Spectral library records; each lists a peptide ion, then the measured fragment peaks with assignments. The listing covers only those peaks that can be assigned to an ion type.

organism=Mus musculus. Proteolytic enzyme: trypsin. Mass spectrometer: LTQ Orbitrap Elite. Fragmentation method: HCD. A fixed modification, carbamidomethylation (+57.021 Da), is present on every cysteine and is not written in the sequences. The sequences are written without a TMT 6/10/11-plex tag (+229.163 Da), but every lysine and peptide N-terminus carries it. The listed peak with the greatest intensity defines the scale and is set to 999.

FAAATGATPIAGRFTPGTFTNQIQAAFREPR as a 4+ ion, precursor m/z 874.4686
[272.1722, 999] "y2"
[230.1707, 523] "cleaved tag"
[120.0809, 339] "immonium F"
[175.1192, 264] "y1"
[748.4191, 225] "b6"
[377.2394, 223] "b1"
[819.4576, 221] "b7"
[519.3143, 217] "b3"
[920.5056, 214] "b8"
[448.2768, 187] "b2"
[590.3521, 177] "b4"
[957.4938, 170] "y8-17"
[349.2439, 142] "a1"
[183.1495, 139] "int(PI-28)"
[219.1133, 133] "int(AF)"
[916.9758, 120] "y16(2+)"
[829.4324, 117] "y7-17"
[691.3977, 113] "b5"
[101.0710, 112] "immonium Q"
[959.5192, 112] "b18(2+)"
[112.0869, 100] "immonium R-17"
[255.1455, 100] "y2-17"
[1070.5776, 96] "y9-17"
[758.3983, 90] "y6-17"
[290.1501, 84] "int(AAF)"
[974.5204, 80] "y8"
[191.1181, 75] "int(AF-28)"
[687.3584, 75] "y5-17"
[143.0818, 74] "int(AA)"
[230.1148, 73] "int(ATG)"
[902.4933, 72] "b8-18"
[1279.6726, 72] "y23-17(2+)"
[211.1448, 68] "int(PI)"
[1174.5983, 65] "y21-17(2+)"
[212.1036, 57] "int(ATG-18)"
[420.2786, 56] "a2"
[115.0869, 55] "int(AA-28)"
[155.0822, 55] "int(PG)"
[846.4546, 50] "y7"
[831.9542, 49] "b15(2+)"
[401.2160, 49] "y3"
[791.4658, 46] "a7"
[562.3570, 45] "a4"
[1087.6097, 44] "y9"
Est. probability: 0.99

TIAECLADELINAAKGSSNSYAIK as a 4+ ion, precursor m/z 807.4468
[230.1700, 999] "cleaved tag"
[376.2750, 579] "y1"
[515.3409, 555] "b3"
[804.4155, 506] "b5"
[644.3785, 485] "b4"
[885.5091, 320] "y13(2+) isotope"
[133.0435, 298] "immonium C(cam)"
[1232.6182, 295] "b9"
[1103.5710, 286] "b8"
[444.3053, 262] "b2"
[560.3960, 218] "y3"
[917.5081, 213] "b6"
[489.3660, 201] "y2"
[245.0787, 185] "int(DE)"
[941.5582, 180] "y14(2+)"
[792.4751, 167] "y11(2+)"
[1155.6373, 166] "y9"
[885.0087, 164] "y13(2+)"
[187.0723, 117] "int(AD)"
[136.0764, 113] "immonium Y"
Est. probability: 0.99

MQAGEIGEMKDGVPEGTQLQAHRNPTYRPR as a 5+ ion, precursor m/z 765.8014
[746.3727, 999] "b5"
[853.4386, 568] "b12(2+)"
[889.4733, 529] "y15-17(2+)"
[230.1707, 454] "cleaved tag"
[1011.0278, 430] "y17(2+)"
[888.9753, 413] "y15-18(2+)"
[1002.5161, 349] "y17-17(2+)"
[617.3293, 344] "b4"
[489.2686, 288] "b2"
[902.9713, 264] "b13(2+)"
[102.0551, 255] "immonium E"
[824.9270, 230] "b11(2+)"
[897.9796, 226] "y15(2+)"
[199.1082, 207] "int(PT)"
[560.3079, 202] "b3"
[718.3759, 194] "a5"
[962.5001, 184] "y16(2+)"
[361.2116, 174] "b1"
[187.0718, 164] "int(GE)"
[227.1032, 163] "int(PE)"
[953.9892, 159] "y16-17(2+)"
[1045.5203, 149] "b8"
[272.1725, 148] "y2"
[754.9171, 148] "y12(2+)"
[859.4574, 138] "b6"
[674.3546, 135] "y17(3+)"
[698.3723, 127] "y11(2+)"
[916.4784, 121] "b7"
[136.0760, 115] "immonium Y"
[819.4404, 114] "y13(2+) isotope"
[789.4338, 111] "y6"
[104.0530, 105] "immonium M"
[101.0711, 100] "immonium Q"
[989.5195, 100] "y24(3+)"
[818.9418, 98] "y13(2+)"
[810.4343, 97] "y13-17(2+)"
[284.1252, 96] "int(PEG)"
[689.8620, 91] "y11-17(2+)"
[634.3444, 82] "y10(2+)"
[869.4677, 78] "y14(2+)"
[333.2171, 76] "a1"
[661.3578, 74] "int(MKDG)"
[530.3120, 71] "int(KDG)"
[599.3237, 69] "b4-18"
[772.4047, 67] "y6-17"
[604.3349, 62] "int(MKD)"
[1002.0240, 60] "y17-18(2+)"
Est. probability: 0.99